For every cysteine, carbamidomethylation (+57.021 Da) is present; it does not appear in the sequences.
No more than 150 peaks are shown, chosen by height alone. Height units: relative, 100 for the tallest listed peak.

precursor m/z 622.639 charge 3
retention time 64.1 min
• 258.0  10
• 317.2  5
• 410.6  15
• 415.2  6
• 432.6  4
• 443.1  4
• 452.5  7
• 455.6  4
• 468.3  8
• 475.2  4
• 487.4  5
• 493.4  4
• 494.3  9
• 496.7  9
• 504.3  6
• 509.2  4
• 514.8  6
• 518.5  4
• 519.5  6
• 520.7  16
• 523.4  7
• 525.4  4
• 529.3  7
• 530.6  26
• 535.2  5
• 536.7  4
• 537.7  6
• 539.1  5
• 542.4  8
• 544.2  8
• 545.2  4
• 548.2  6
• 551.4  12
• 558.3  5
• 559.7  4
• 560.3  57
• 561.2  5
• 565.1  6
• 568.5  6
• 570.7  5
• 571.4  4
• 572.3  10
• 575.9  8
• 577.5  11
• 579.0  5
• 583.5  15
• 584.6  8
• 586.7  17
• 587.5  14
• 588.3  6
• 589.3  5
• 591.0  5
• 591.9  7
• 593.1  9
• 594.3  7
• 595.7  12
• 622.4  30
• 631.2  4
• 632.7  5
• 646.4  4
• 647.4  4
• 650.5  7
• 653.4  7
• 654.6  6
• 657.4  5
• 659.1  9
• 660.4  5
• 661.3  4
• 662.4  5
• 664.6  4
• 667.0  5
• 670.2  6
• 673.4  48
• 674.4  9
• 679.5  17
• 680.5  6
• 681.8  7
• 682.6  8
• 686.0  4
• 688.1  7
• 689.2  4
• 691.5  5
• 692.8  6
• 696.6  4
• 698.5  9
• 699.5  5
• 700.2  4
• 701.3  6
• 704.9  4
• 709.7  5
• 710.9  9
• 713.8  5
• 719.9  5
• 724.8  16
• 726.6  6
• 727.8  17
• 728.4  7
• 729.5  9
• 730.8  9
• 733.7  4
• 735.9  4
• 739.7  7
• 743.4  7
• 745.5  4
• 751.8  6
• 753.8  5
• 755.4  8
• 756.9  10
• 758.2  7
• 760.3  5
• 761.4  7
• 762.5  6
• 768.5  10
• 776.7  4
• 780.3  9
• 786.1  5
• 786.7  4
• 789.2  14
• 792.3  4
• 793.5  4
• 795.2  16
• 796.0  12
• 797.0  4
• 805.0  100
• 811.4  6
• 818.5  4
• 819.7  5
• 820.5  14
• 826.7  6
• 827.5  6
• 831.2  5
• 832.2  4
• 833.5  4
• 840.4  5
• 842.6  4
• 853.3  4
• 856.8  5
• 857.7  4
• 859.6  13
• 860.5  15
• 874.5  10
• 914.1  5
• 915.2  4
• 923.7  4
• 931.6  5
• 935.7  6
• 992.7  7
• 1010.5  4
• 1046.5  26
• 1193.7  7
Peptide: (fo)-SAAPHPGDIGDFINEGLK (prob. 75%); or S(fo)AAPHPGDIGDFINEGLK (prob. 15%)
The site of the modification is ambiguous.
Precursor neutral mass: 1864.895 Da
Peaks accounted for for the first candidate:
317.2,y3
560.3,y5
673.4,y6
820.5,y7
468.3,y8^2
496.7,y9^2
805.0,y15^2
258.0,b3
761.4,b8
874.5,b9
931.6,b10
1046.5,b11
710.9,b14^2
860.5,b17^2
561.2,y5 isotope
674.4,y6 isotope

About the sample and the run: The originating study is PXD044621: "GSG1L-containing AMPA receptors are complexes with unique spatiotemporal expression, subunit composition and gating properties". The biological source of the sample is Rattus norvegicus. The study characterises AMPA receptor complexes containing the auxiliary subunit GSG1L in rat brain. GSG1L-containing complexes were affinity purified from solubilized brain membranes of wild-type rats with three anti-GSG1L antibodies, with GSG1L knockout brain as negative control, and co-purified proteins were quantified by LC-MS/MS. Affinity purification from solubilized rat brain membranes; SDS-PAGE, silver stain, lanes cut in two, in-gel trypsin digestion; nano-LC C18 reversed phase, Orbitrap Elite, positive ESI, CID top-10 data-dependent acquisition. Recorded for this sample: material: brain membranes; extract: affinity purified protein complexes, in-gel tryptic digest. The proteins had been digested by trypsin. These spectra were measured on LTQ Orbitrap Elite. Low-resolution MS/MS; allow 0.5 m/z on fragment masses.